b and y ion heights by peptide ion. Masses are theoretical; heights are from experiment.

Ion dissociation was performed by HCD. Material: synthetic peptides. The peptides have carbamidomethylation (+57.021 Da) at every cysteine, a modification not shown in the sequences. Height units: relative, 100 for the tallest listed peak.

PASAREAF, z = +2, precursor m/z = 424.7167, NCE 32
166.0863 7 y_1
169.0972 13 b_2
256.1292 2 b_3
306.6586 2 b_6^2
342.1772 2 b_7^2
522.2671 2 y_4
593.3042 7 y_5
612.3100 1 b_6
680.3362 75 y_6
683.3471 3 b_7
751.3734 100 y_7

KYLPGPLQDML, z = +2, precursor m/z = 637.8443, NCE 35
132.1019 52 y_1
263.1424 25 y_2
280.1656 1 b_5^2
292.1656 14 b_2
328.6920 5 b_6^2
378.1693 2 y_3
385.2340 2 b_7^2
405.2496 100 b_3
449.2633 3 b_8^2
502.3024 8 b_4
506.2279 7 y_4
506.7767 4 b_9^2
559.3239 41 b_5
572.2970 2 b_10^2
619.3120 2 y_5
656.3766 3 b_6
716.3647 13 y_6
769.4607 25 b_7
773.3862 5 y_7
870.4390 74 y_8
897.5193 10 b_8
983.5230 3 y_9
1012.5462 66 b_9
1143.5867 10 b_10

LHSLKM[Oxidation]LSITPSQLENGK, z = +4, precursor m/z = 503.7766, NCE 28
147.1128 10 y_1
204.1343 10 y_2
251.1503 31 b_2
280.6556 7 y_5^2
318.1772 24 y_3
338.1823 5 b_3
344.6848 2 y_6^2
363.7020 1 b_6^2
380.8864 6 b_10^3
420.2440 3 b_7^2
436.7273 18 y_8^2
442.2480 4 b_12^3
447.2198 48 y_4
463.7600 15 b_8^2
520.3021 19 b_9^2
560.3038 100 y_5
570.8259 70 b_10^2
579.3613 2 b_5
619.3523 4 b_11^2
662.8683 11 b_12^2
688.3624 22 y_6
726.3967 2 b_6
726.8976 5 b_13^2
775.3945 17 y_7
781.4163 7 y_14^2
839.4808 3 b_7
872.4472 11 y_8
926.5128 5 b_8
1039.5969 6 b_9
1140.6445 8 b_10

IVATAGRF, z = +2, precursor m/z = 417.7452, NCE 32
213.1598 17 b_2
284.1969 1 b_3
379.2088 4 y_3
450.2459 10 y_4
551.2936 20 y_5
622.3307 100 y_6
721.3992 20 y_7

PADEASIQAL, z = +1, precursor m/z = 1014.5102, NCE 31
169.0972 11 b_2
284.1241 84 b_3
413.1667 83 b_4
484.2038 100 b_5
571.2358 86 b_6
684.3199 21 b_7
812.3785 35 b_8
883.4156 19 b_9